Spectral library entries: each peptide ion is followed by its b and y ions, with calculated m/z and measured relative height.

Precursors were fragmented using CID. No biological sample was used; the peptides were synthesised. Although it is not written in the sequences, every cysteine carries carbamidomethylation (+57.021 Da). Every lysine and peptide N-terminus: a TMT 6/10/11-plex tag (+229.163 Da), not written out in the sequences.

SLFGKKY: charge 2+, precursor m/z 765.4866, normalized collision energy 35
317.202=0.18 = b_1
430.286=0.23 = b_2
477.313=0.11 = y_4^2+
496.321=0.53 = b_5^2+
539.339=0.16 = y_2
550.847=0.14 = y_5^2+
577.355=0.24 = b_3
607.389=0.31 = y_6^2+
634.376=0.16 = b_4
674.950=1.00 = b_6^2+
896.597=0.07 = y_3
953.618=0.41 = y_4
991.634=0.12 = b_5
1100.687=0.31 = y_5
1213.771=0.15 = y_6

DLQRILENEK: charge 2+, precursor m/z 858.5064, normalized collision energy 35
345.197=0.05 = b_1
376.276=0.15 = y_1
458.281=0.02 = b_2
487.790=0.02 = y_6^2+
505.318=0.03 = y_2
549.329=0.01 = b_7^2+
586.340=0.02 = b_3
606.351=0.03 = b_8^2+
619.361=0.14 = y_3
629.869=0.03 = y_8^2+
670.872=0.05 = b_9^2+
686.411=1.00 = y_9^2+
742.441=0.06 = b_4
748.404=0.06 = y_4
861.488=0.01 = y_5
968.609=0.04 = b_6
974.572=0.08 = y_6
1097.652=0.12 = b_7
1130.673=0.01 = y_7
1211.695=0.02 = b_8
1340.737=0.08 = b_9
1371.816=0.03 = y_9

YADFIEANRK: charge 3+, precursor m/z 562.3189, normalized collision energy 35
188.642=0.02 = y_1^2+
266.692=0.02 = y_2^2+
323.714=0.02 = y_3^2+
359.232=0.86 = y_4^2+
376.276=0.29 = y_1
393.234=0.10 = b_1
423.753=0.04 = y_5^2+
464.271=0.07 = b_2
480.295=0.04 = y_6^2+
532.377=0.03 = y_2
553.830=0.93 = y_7^2+
579.298=1.00 = b_3
611.343=0.08 = y_8^2+
646.862=0.30 = y_9^2+
655.341=0.15 = b_9^2+
717.457=0.03 = y_4
726.366=0.40 = b_4
839.450=0.18 = b_5
846.500=0.05 = y_5
959.584=0.02 = y_6
968.493=0.27 = b_6
1039.530=0.03 = b_7
1153.573=0.01 = b_8

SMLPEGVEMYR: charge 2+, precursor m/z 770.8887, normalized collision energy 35
317.202=0.19 = b_1
338.182=0.02 = y_2
448.243=0.51 = b_2
469.223=0.20 = y_3
561.327=0.67 = b_3
598.265=0.03 = y_4
658.380=0.02 = b_4
697.334=0.02 = y_5
754.355=0.47 = y_6
787.422=0.24 = b_5
844.444=0.16 = b_6
883.398=0.04 = y_7
943.512=0.13 = b_7
980.451=1.00 = y_8
1072.555=0.33 = b_8
1093.535=0.19 = y_9
1203.595=0.12 = b_9
1224.575=0.15 = y_10
1366.658=0.08 = b_10

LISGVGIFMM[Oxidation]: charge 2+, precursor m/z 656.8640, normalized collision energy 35
297.094=0.24 = y_2
343.254=0.03 = b_1
444.162=0.60 = y_3
456.338=0.12 = b_2
543.370=0.16 = b_3
557.246=0.10 = y_4
600.392=0.07 = b_4
614.268=0.24 = y_5
699.460=0.24 = b_5
713.336=0.03 = y_6
756.482=0.05 = b_6
770.358=0.04 = y_7
857.390=0.09 = y_8
869.566=1.00 = b_7
970.474=0.03 = y_9
1016.634=0.51 = b_8
1147.675=0.42 = b_9

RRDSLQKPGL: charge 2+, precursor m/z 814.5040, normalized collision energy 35
286.176=0.01 = y_3
386.271=0.20 = b_1
486.308=0.01 = y_7^2+
542.372=0.18 = b_2
543.821=0.01 = y_8^2+
621.872=0.03 = y_9^2+
643.434=0.22 = y_4
657.399=0.41 = b_3
671.920=0.57 = b_7^2+
720.446=0.09 = b_8^2+
744.431=0.07 = b_4
748.957=0.39 = b_9^2+
771.493=0.20 = y_5
857.515=0.03 = b_5
884.577=0.10 = y_6
971.609=1.00 = y_7
985.574=0.10 = b_6
1086.636=0.31 = y_8
1242.737=0.09 = y_9
1342.832=0.01 = b_7

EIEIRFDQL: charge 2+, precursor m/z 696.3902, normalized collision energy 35
435.766=0.03 = b_5^2+
472.297=0.01 = b_2
509.300=0.04 = b_6^2+
517.287=0.02 = y_8^2+
566.814=1.00 = b_7^2+
630.843=0.32 = b_8^2+
678.357=0.09 = y_5
870.525=0.03 = b_5
920.484=0.01 = y_7
1017.593=0.03 = b_6
1132.620=0.04 = b_7

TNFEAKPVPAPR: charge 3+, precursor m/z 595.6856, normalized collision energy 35
175.119=0.03 = y_1
272.172=0.06 = y_2
331.218=0.06 = b_1
440.262=0.27 = y_4
445.261=0.10 = b_2
497.324=0.14 = y_7^2+
532.843=0.59 = y_8^2+
539.330=0.03 = y_5
575.337=0.84 = b_6^2+
623.863=0.11 = b_7^2+
636.383=0.61 = y_6
670.898=0.14 = y_10^2+
673.398=1.00 = b_8^2+
721.372=0.41 = b_4
727.919=0.31 = y_11^2+
757.443=0.69 = b_10^2+
792.409=0.11 = b_5
805.969=0.25 = b_11^2+
993.641=0.04 = y_7
1064.678=0.03 = y_8
1149.667=0.02 = b_6
1193.720=0.01 = y_9

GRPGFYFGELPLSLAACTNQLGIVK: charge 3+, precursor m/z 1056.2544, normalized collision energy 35
376.276=0.29 = y_1
443.293=0.03 = b_2
454.253=0.02 = b_6^2+
475.344=0.24 = y_2
540.346=0.02 = b_3
551.345=0.01 = y_8^2+
556.298=0.03 = b_8^2+
588.428=0.08 = y_3
597.367=0.01 = b_4
620.819=0.16 = b_9^2+
631.360=0.04 = y_9^2+
645.450=0.57 = y_4
677.361=0.17 = b_10^2+
702.398=0.02 = y_11^2+
725.888=0.06 = b_11^2+
744.435=0.03 = b_5
758.534=0.33 = y_5
782.430=0.11 = b_12^2+
802.456=0.03 = y_13^2+
825.946=0.24 = b_13^2+
858.998=0.04 = y_14^2+
882.488=0.30 = b_14^2+
886.592=0.15 = y_6
907.499=0.14 = b_6
918.006=0.75 = b_15^2+
953.525=0.46 = b_16^2+
964.066=0.09 = y_16^2+
1000.635=0.21 = y_7
1028.587=0.23 = y_17^2+
1084.064=0.08 = b_18^2+
1101.683=0.18 = y_8
1111.589=0.03 = b_8
1130.632=0.02 = y_19^2+
1141.085=0.26 = b_19^2+
1205.115=0.59 = b_20^2+
1212.164=0.01 = y_20^2+
1240.631=0.12 = b_9
1261.714=1.00 = y_9
1285.698=0.02 = y_21^2+
1290.167=0.28 = b_22^2+
1314.209=0.01 = y_22^2+
1332.751=0.26 = y_10
1346.710=0.57 = b_23^2+
1353.715=0.23 = b_10
1362.735=0.05 = y_23^2+
1396.244=0.48 = b_24^2+
1403.788=0.15 = y_11
1440.786=0.02 = y_24^2+
1450.768=0.03 = b_11
1516.872=0.02 = y_12
1563.852=0.03 = b_12
1603.904=0.04 = y_13
1650.884=0.03 = b_13
1763.968=0.05 = b_14
1814.041=0.04 = y_15
1835.005=0.04 = b_15
1906.042=0.05 = b_16